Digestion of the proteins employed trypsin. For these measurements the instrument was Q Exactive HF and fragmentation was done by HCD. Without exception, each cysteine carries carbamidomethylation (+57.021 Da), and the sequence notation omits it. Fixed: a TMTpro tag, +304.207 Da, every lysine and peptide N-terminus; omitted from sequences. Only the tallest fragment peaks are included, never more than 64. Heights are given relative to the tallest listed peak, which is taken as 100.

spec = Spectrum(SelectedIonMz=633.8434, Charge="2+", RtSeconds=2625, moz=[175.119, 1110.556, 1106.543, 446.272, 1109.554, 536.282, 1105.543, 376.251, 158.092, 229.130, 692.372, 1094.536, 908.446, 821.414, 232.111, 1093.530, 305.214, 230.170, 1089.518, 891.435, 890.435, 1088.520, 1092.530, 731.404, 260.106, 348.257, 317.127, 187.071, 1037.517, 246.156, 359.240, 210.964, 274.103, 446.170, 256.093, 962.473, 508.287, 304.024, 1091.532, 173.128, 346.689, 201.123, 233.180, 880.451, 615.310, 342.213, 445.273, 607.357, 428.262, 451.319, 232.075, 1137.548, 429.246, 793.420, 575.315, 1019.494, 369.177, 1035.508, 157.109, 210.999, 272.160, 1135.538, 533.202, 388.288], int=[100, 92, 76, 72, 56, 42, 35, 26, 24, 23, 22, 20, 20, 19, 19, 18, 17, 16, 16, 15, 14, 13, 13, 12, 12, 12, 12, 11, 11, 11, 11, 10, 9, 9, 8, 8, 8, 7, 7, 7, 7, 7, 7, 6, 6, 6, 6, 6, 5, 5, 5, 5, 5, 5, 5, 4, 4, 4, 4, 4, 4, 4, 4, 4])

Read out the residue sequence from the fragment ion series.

At charge 2+, a precursor m/z of 633.8434 gives a neutral mass of 1265.672 Da.

y ladder from the C-terminus, baseline water + proton = 19.018:
y1 175.119: +156.101 = R
y2 246.156: +71.037 = A
y3 359.240: +113.084 = L/I
y4 446.272: +87.032 = S
y5 575.315: +129.043 = E
y? 731.404: +156.089 = a gap that could be R, or G + V
y? 891.435: +160.031 = C(+57.02)
How far from the last y ion to MH+? 375.24 = A with the terminal +304.21

Reading from the N-terminal end, the b series starts at a proton (1.007):
b1 376.251: +375.244 = A with the terminal +304.21
b2 536.282: +160.031 = C(+57.02)
b? 692.372: +156.090 = a gap that could be R, or G + V
b? 821.414: +129.042 = E
b? 908.446: +87.032 = S
From: last b ion; to: whole peptide (MH+ - H2O); difference: 340.22 = an unresolved gap

That gives AC<156.090>ESLAR; these steps do not settle the rest. Leu and Ile weigh the same, so both are written L.

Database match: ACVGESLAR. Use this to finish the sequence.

VG weighs 156.090, for the gap of 156.090.
Total: 1265.672 Da calculated, 1265.672 Da from the precursor.

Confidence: 0.99
Labelled peaks: y1 = 175.119, y4 = 446.272, b2 = 536.282, b1 = 376.251, y1-NH3 = 158.092, y2-NH3 = 229.130, b4 = 692.372, b6 = 908.446, b5 = 821.414, int. CV-CO = 232.111, cleaved tag = 305.214, y8 = 891.435, b6-H2O = 890.435, y7 = 731.404, int. CV = 260.106, a1 = 348.257, int. CVG = 317.127, int. GE = 187.071, y2 = 246.156, y3 = 359.240, int. GES = 274.103, int. CVGE = 446.170, int. GES-H2O = 256.093, a2 = 508.287, int. SL-CO = 173.128, int. SL = 201.123, a6 = 880.451, y6-NH3 = 615.310, y3-NH3 = 342.213, a3 = 607.357, y4-H2O = 428.262, y4-NH3 = 429.246, a5 = 793.420, y5 = 575.315, y1-H2O = 157.109, int. SLA = 272.160